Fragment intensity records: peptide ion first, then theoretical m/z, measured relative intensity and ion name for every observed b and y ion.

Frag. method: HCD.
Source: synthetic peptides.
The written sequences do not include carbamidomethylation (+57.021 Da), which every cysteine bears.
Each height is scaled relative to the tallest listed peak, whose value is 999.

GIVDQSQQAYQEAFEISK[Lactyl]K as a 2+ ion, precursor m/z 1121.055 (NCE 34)
147.11 ... 147 y1; 171.11 ... 407 b2; 270.18 ... 200 b3; 347.23 ... 480 y2; 385.21 ... 136 b4
434.26 ... 999 y3; 513.27 ... 75 b5; 547.34 ... 430 y4; 600.30 ... 76 b6; 676.39 ... 402 y5
728.36 ... 39 b7; 823.46 ... 266 y6; 856.42 ... 51 b8; 894.49 ... 274 y7; 927.45 ... 35 b9
1023.54 ... 235 y8; 1151.59 ... 142 y9; 1314.66 ... 300 y10; 1385.69 ... 202 y11; 1513.75 ... 72 y12
1728.84 ... 36 y14

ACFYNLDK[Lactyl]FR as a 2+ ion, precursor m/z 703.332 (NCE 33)
175.12 ... 331 y1; 322.19 ... 103 y2; 522.30 ... 426 y3; 637.33 ... 440 y4; 750.41 ... 336 y5
864.46 ... 803 y6; 1027.52 ... 958 y7; 1174.59 ... 999 y8

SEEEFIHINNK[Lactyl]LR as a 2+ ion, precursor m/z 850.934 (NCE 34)
175.12 ... 999 y1; 217.08 ... 303 b2; 288.20 ... 71 y2; 346.12 ... 159 b3; 475.17 ... 173 b4
483.78 ... 100 y7 2+; 493.23 ... 77 b8 2+; 622.24 ... 95 b5; 716.40 ... 250 y5; 829.49 ... 300 y6
966.55 ... 529 y7; 1079.63 ... 133 y8